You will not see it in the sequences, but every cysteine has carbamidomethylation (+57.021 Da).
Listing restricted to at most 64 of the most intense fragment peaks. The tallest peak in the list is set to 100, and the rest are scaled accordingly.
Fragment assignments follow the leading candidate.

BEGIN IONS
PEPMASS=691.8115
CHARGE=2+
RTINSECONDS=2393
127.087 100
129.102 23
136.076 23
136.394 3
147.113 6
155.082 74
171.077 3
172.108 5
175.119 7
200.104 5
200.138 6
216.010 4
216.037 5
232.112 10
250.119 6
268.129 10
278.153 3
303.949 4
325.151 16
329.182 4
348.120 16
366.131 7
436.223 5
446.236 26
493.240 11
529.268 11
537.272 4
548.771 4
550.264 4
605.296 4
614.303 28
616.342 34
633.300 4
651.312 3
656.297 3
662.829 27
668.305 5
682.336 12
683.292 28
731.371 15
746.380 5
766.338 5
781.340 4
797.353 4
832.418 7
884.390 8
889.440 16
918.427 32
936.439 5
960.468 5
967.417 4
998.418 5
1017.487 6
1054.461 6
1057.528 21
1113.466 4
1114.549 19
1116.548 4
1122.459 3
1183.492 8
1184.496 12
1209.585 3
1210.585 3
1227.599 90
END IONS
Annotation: y1 147.113; y7 781.340; y8 967.417; y10 1183.492; y11++ 656.297; b2 200.138; b3 329.182; y1-H2O 129.102
Best candidate: AKESWEMSSAEK
Confidence in the match: fairly high, 90%
Modified residues: none
Formula: C58H91N15O22S
Mass error: -7.2 ppm
Backbone bonds with an ion: 6 of 11
Protein: Peptidyl-prolyl cis-trans isomerase FKBP4 (Fkbp4, P30416)
Species: Mus musculus

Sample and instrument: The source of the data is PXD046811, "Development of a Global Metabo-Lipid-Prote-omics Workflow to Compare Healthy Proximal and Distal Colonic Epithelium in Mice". The sample was taken from Mus musculus. Sample details: genotype: wild type; health: healthy. The digest was prepared with trypsin. Mass spectrometer Q Exactive HF-X, fragmentation HCD.